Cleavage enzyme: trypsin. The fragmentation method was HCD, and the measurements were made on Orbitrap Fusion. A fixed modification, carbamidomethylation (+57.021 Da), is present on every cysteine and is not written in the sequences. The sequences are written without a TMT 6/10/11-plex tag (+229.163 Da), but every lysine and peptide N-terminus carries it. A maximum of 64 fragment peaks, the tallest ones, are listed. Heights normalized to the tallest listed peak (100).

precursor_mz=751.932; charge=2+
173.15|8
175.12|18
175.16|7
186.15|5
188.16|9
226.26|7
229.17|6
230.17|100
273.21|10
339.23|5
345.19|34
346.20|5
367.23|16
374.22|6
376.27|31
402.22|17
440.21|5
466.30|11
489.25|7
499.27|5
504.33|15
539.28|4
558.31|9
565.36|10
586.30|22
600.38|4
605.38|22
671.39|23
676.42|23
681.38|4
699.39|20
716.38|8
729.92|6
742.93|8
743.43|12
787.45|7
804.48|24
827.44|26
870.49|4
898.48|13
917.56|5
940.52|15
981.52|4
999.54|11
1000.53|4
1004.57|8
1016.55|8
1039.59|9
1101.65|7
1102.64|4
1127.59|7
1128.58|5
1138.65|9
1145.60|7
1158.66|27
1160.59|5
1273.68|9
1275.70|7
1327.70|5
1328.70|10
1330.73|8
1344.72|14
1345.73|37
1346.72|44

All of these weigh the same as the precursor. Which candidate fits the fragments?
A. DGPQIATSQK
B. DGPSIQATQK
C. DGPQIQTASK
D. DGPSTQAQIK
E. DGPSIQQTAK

B.

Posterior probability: 99%
Annotation: 230.17 cleaved tag, 345.19 b1, 374.22 a2, 376.27 y1, 402.22 b2, 499.27 b3, 504.33 y2, 558.31 a4, 586.30 b4, 605.38 y3, 671.39 a5, 676.42 y4, 681.38 b5-H2O, 699.39 b5, 742.93 p-H2O++, 787.45 y5-NH3, 804.48 y5, 827.44 b6, 870.49 a7, 898.48 b7, 917.56 y6, 981.52 b8-H2O, 1101.65 y8, 1127.59 b9, 1158.66 y9